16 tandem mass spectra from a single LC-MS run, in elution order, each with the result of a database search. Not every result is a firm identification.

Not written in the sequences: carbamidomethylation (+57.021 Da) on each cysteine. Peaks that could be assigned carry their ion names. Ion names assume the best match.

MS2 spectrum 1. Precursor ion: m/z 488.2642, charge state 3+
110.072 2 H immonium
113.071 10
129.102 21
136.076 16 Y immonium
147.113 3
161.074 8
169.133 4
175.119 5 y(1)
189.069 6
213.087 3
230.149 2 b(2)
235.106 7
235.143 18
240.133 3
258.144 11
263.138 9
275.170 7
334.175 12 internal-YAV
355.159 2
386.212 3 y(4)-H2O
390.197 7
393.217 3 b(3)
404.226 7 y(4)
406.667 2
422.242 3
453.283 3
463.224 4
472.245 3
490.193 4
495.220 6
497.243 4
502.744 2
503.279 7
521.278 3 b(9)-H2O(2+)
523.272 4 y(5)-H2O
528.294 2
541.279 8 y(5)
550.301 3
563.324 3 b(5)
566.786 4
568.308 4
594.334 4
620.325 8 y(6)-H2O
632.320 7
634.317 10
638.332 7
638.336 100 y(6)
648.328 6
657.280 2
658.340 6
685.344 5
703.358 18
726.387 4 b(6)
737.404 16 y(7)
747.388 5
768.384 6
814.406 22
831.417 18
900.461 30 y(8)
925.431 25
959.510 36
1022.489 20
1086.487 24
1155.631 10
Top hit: TKYAVYVPHTAGR - 99%

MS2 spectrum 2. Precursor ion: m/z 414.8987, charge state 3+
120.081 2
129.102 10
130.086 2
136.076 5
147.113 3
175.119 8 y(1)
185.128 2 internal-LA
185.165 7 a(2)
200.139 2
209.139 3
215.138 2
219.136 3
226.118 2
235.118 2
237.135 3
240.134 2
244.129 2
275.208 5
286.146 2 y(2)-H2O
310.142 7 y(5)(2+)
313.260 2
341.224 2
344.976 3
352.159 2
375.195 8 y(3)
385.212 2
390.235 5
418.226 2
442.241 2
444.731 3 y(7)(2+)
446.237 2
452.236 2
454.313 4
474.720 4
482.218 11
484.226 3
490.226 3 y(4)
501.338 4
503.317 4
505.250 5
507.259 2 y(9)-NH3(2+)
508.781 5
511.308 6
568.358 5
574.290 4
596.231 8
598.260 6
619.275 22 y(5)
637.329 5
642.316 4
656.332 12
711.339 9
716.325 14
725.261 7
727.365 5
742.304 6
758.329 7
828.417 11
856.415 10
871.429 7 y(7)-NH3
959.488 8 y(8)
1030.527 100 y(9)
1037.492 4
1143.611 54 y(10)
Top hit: VLAALREDAER - 99%
Likely also present: HVDEDEKLALLDKK (4+, m/z 413.98): y(1) 147.113, b(2) 237.135, y(2) 275.208, b(3) 352.159, y(3) 390.235, y(4) 503.317, b(5) 596.231, b(9) 1037.492

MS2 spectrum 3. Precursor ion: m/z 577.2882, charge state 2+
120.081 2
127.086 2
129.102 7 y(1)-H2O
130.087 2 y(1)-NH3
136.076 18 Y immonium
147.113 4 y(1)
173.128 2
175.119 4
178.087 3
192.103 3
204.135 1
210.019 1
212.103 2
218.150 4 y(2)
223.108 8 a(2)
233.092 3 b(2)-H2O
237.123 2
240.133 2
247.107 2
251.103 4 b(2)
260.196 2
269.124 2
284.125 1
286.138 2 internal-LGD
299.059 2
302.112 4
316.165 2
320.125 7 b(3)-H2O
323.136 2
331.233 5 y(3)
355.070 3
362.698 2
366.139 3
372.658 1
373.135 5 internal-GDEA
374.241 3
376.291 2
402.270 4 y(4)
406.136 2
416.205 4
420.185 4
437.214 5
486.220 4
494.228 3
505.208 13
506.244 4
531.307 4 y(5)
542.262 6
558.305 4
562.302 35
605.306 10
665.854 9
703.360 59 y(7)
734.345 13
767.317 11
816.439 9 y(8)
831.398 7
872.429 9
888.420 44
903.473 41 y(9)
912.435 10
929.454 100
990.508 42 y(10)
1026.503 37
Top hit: YSSLGDEALAK - 99%
Likely also present: YTGPEVEAMR (2+, m/z 576.77): y(1) 175.119, y(5) 605.306, y(6) 734.345, y(7) 831.398, y(8) 888.420

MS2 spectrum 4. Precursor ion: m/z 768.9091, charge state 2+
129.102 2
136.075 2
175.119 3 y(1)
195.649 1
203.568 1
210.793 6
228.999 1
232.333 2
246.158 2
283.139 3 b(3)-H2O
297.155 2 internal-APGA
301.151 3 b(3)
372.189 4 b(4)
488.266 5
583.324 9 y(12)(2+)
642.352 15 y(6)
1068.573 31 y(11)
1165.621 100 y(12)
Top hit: VSNAPGAANLAPIGER - 90%

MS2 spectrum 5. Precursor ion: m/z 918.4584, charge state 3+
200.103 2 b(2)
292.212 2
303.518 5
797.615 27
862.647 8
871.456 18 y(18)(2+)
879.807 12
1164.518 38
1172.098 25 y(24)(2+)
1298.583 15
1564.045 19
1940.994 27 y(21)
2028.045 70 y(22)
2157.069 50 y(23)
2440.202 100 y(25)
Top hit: AQNPWESGAAGSSIRPSAPSTSATAPVR - 90%

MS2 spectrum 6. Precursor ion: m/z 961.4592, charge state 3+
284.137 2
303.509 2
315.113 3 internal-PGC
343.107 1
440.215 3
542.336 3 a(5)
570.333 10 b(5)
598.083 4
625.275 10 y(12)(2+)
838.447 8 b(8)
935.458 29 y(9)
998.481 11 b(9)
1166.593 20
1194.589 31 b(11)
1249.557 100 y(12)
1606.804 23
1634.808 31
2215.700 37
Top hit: TRAQLPGNCPVGPDGLPGCPYNTQAGGK - 60%

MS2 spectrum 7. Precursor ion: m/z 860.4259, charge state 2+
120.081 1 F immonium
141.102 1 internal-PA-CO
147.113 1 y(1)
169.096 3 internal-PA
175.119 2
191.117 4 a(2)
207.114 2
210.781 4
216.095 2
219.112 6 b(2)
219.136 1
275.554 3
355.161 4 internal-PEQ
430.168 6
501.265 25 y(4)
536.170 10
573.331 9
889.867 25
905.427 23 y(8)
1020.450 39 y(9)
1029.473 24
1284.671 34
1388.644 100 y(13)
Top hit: FAIPATVDESSTPEQK - 90%

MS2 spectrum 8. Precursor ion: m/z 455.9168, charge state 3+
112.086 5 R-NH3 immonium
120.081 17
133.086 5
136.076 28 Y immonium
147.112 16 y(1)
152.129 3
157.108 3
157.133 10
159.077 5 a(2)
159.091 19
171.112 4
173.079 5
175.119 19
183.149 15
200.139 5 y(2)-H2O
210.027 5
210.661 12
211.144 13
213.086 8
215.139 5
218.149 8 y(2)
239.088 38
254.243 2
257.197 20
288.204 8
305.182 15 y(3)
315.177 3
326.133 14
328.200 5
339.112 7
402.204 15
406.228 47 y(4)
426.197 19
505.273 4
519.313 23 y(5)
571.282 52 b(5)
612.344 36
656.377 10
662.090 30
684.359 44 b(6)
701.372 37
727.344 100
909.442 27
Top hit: ADLRDLYITSAK - 99%

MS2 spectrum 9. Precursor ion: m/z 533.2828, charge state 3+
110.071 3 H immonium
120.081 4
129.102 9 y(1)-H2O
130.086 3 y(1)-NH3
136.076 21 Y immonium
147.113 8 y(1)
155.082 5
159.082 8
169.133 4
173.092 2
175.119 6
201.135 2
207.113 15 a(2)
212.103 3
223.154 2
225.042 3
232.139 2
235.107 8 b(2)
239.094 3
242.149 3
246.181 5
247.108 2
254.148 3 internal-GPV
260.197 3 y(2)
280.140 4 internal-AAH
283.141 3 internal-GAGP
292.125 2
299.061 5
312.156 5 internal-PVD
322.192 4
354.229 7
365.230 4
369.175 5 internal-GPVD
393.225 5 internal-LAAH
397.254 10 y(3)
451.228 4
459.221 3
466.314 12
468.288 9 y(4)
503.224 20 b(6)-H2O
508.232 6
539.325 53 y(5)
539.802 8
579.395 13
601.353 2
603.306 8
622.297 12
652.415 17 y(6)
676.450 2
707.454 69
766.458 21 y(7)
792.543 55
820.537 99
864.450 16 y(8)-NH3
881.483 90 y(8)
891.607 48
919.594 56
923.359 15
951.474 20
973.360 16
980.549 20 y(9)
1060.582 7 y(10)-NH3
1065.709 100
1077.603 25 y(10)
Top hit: YATGAGPVDNLAAHLK - 99%
Likely also present: RPLVLQLVK (2+, m/z 533.36): y(2) 246.181, b(4) 466.314, b(5) 579.395, b(6) 707.454, b(7) 820.537

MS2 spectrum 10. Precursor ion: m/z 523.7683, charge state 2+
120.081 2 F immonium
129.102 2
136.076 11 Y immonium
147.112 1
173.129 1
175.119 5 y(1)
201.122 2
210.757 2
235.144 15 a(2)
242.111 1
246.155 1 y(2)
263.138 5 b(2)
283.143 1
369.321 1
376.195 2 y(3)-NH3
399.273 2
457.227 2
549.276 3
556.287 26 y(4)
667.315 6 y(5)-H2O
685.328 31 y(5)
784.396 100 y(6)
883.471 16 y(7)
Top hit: YVVEYFAR - 99%

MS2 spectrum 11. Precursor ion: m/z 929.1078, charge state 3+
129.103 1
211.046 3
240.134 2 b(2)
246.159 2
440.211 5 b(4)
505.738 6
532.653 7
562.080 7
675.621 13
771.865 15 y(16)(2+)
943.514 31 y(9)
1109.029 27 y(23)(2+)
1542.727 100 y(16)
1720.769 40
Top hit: [-17.0265]-QKEAEAEASTSKPSGDGDAAALEALEAR - 60%

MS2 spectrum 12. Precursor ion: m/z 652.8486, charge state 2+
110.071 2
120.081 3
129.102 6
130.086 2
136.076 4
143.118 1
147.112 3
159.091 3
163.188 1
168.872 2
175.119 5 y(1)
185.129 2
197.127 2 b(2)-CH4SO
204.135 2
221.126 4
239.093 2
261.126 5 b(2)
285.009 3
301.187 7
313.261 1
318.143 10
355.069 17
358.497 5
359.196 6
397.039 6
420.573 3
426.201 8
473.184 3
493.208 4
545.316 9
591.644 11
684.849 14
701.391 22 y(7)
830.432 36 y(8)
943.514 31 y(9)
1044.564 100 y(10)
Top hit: LM[+15.9949]TLEAVEGLGR - 90%

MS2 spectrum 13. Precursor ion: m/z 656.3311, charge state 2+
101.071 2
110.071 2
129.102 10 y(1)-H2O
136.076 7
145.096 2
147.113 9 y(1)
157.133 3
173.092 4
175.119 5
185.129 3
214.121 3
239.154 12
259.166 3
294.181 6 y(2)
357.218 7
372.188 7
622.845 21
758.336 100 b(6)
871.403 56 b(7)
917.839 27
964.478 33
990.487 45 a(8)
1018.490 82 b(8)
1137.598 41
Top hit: EREVEDLFFK - 90%

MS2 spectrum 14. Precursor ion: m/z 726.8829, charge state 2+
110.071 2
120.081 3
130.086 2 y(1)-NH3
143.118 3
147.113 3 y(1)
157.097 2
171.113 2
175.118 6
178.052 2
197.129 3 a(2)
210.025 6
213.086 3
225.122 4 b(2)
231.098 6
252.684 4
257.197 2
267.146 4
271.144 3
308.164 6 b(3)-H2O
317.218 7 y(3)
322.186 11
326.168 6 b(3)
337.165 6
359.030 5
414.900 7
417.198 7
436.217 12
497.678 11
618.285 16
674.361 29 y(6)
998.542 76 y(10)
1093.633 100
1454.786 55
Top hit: [-17.0265]-QLTEGGPIEEVAVK - 90%

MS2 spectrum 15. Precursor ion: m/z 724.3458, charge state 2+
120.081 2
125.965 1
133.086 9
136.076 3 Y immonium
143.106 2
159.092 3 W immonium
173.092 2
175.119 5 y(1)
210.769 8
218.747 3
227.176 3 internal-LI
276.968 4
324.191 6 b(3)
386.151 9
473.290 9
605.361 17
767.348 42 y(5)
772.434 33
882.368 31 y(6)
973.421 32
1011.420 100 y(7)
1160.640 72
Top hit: [-17.0265]-QVLIEDEWYNR - 99%

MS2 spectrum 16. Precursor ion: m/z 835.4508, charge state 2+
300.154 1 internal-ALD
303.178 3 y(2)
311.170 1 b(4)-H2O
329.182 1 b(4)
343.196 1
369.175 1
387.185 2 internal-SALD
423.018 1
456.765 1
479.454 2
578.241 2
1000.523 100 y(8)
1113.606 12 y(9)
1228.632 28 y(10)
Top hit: AVSALDIPILVCDQR - 90%

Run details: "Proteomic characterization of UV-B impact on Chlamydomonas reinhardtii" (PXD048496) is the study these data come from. Species sampled: Chlamydomonas reinhardtii. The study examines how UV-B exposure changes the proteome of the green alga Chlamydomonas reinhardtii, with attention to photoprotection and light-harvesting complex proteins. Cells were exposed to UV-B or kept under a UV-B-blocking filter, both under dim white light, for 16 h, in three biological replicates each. Sample conditions: material: cells, membrane-enriched pellet; treatment: control (UV-B blocked); time: 16 h; medium: High Salt Medium. The peptides result from digestion with trypsin. The experiment used Q Exactive HF as its mass spectrometer.